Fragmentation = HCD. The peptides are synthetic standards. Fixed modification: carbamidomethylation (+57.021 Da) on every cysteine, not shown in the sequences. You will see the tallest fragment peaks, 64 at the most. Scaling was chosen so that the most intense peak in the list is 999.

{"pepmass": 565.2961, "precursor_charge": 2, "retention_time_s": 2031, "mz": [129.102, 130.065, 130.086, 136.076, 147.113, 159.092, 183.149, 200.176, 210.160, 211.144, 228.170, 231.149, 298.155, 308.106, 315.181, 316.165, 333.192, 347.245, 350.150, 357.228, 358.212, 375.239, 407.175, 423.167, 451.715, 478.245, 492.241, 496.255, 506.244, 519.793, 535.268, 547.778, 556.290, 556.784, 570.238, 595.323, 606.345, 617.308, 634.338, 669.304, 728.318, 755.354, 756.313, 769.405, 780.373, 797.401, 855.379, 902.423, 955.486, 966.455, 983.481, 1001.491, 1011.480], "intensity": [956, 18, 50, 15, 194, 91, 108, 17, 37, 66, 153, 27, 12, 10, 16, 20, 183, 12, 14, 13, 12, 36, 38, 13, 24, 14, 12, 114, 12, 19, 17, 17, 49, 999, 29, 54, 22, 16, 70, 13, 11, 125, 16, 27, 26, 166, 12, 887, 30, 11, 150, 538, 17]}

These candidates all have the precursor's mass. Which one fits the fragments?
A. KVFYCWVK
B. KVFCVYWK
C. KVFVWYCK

Choose B, KVFCVYWK.

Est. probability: 99%
What each peak is:
m/z 556.784: precursor-NH3^2+
m/z 129.102: y1-H2O
m/z 902.423: y6
m/z 1001.491: y7
m/z 147.113: y1
m/z 333.192: y2
m/z 797.401: b6
m/z 228.170: b2
m/z 983.481: b7
m/z 755.354: y5
m/z 496.255: y3
m/z 159.092: imm(W)
m/z 634.338: b5
m/z 211.144: b2-NH3
m/z 595.323: y4
m/z 130.086: y1-NH3
m/z 556.290: precursor-H2O^2+
m/z 407.175: internal VFC
m/z 210.160: b2-H2O
m/z 375.239: b3
m/z 955.486: a7
m/z 570.238: internal FCVY
m/z 769.405: a6
m/z 780.373: b6-NH3
m/z 451.715: y6^2+
m/z 606.345: a5
m/z 316.165: y2-NH3
m/z 535.268: b4
m/z 200.176: a2
m/z 617.308: b5-NH3
m/z 315.181: y2-H2O
m/z 136.076: imm(Y)
m/z 478.245: y3-H2O
m/z 350.150: internal YW
m/z 357.228: b3-H2O
m/z 423.167: internal CVY
m/z 506.244: internal VFCV
m/z 347.245: a3
m/z 358.212: b3-NH3
m/z 492.241: b7^2+
m/z 966.455: b7-NH3
m/z 308.106: internal FC